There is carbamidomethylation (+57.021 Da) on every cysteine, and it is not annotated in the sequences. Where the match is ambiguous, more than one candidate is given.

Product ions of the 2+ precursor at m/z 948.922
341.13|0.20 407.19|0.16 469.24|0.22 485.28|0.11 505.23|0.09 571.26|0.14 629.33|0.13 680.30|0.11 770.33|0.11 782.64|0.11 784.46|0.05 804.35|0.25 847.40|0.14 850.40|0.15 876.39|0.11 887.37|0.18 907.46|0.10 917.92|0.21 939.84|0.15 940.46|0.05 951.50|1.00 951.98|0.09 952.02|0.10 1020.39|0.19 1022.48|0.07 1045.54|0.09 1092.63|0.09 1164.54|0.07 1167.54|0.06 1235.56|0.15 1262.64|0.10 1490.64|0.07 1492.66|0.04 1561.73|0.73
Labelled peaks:
407.19 → y3
680.30 → y5
850.40 → y7
907.46 → y8
1022.48 → y9
1164.54 → y11
1235.56 → y12
1561.73 → y15
804.35 → b8
1490.64 → b15
Assignment: GYDPQTAAADGGICIMEK (99%)
PTMs: only the fixed ones
Elemental formula: C79H125N21O29S2
Monoisotopic mass: 1895.8393 Da
Intensity explained: 33%
From protein: RagB/SusD domain protein (Fjoh_3801, A5FDB1)
Protein positions: 151-168
Neutral mass: 1895.829 Da

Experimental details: Material from Flavobacterium johnsoniae was analysed. Sample conditions: medium: CYE medium. Peptides were generated by digestion with trypsin. Data were collected on timsTOF Pro.